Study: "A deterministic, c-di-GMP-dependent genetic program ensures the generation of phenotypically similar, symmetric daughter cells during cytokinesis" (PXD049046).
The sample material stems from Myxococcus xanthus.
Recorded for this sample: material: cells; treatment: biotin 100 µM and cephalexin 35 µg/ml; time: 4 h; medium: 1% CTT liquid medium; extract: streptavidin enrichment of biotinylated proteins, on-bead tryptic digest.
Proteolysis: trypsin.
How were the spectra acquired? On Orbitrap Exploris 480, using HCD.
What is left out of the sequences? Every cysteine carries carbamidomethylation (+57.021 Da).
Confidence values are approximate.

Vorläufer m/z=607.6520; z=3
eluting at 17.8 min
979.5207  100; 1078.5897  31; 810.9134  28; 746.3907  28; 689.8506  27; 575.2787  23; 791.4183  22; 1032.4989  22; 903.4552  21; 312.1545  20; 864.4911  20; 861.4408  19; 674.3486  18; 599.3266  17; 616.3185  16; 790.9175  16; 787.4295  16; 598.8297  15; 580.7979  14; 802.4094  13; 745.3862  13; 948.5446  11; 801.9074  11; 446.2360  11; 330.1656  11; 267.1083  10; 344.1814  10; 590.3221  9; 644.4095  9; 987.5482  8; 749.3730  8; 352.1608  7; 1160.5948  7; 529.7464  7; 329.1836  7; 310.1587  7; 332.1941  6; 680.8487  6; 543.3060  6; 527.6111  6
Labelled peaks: 332.1941 (y3 +NAK), 446.2360 (y4 +N), 575.2787 (y5 +E), 674.3486 (y6 +V), 745.3862 (y7 +A), 903.4552 (y9 +GT), 1032.4989 (y10 +E), 1160.5948 (y11 +K), 580.7979 (y11++), 616.3185 (y12++ +A), 689.8506 (y13++ +F), 746.3907 (y14++ +L), 810.9134 (y15++ +E), 861.4408 (y16++ +T), 330.1656 (b3 +VTE), 590.3221 (b5 +LF), 802.4094 (b15++), 680.8487 (y13-H2O++), 801.9074 (y15-H2O++), 312.1545 (b3-H2O), 329.1836 (internal AKE), 344.1814 (internal TEL)
Matches:
#1 VTELFAKEGTAVENNAK (prob. 99%)
Formula: C79H129N21O28
Calculated monoisotopic mass: 1819.9316 Da
Precursor error: +1.4 ppm
Matched intensity: 52%
Bonds covered: 14 of 16
From protein: Acetyl-CoA carboxylase biotin carboxyl carrier protein subunit (BHS09_05700, A0AAE6FWP3)
Protein positions: 148-164
Observed mass: 1819.934 Da
Residues whose order the peaks leave open: G9-T10, A16-K17